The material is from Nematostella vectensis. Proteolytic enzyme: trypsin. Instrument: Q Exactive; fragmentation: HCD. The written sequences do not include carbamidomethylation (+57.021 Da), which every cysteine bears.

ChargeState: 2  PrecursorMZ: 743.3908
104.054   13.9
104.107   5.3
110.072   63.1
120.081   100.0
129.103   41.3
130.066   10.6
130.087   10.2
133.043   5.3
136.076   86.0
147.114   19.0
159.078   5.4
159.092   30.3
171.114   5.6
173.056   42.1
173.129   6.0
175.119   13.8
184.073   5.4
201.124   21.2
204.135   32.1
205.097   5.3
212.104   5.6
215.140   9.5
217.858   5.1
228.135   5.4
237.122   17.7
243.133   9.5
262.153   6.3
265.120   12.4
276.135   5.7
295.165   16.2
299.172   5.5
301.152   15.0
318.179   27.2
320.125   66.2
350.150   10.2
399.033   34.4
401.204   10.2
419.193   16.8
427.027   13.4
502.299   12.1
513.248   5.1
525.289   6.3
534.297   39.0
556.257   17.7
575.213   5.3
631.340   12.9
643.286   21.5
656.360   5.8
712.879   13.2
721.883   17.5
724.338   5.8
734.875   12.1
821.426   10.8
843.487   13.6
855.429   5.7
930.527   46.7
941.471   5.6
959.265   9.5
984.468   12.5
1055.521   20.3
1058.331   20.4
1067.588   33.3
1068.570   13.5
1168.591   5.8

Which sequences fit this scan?
1) [+43.0058]-EFVHSVIEALNGK (0.90)

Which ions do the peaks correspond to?
| m/z | ion |
|---|---|
| 147.11 | y1 |
| 204.14 | y2 |
| 318.18 | y3 |
| 502.30 | y5 |
| 631.34 | y6 |
| 843.49 | y8 |
| 930.53 | y9 |
| 1067.59 | y10 |
| 534.30 | y10++ |
| 173.06 | b1 |
| 320.13 | b2 |
| 419.19 | b3 |
| 556.26 | b4 |
| 643.29 | b5 |
| 855.43 | b7 |
| 1055.52 | b9 |
| 1168.59 | b10 |
| 129.10 | y1-H2O |
| 130.09 | y1-NH3 |
| 301.15 | y3-NH3 |
| 525.29 | y10-H2O++ |
| 724.34 | b6-H2O |
| 734.88 | precursor-NH3++ |
| 215.14 | internal-IE-CO |
| 228.14 | internal-LN |
| 243.13 | internal-IE |
| 299.17 | internal-ALN |
| 110.07 | imm H |
| 120.08 | imm F |

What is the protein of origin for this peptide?
Malate dehydrogenase (NEMVEDRAFT_v1g248519, A7T1J0), residues 262 to 274; number of other genes with the same peptide: 1.

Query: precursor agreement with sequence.
Taking 743.3884 as the calculated m/z, the error equals +3.2 ppm.

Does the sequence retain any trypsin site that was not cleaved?
None.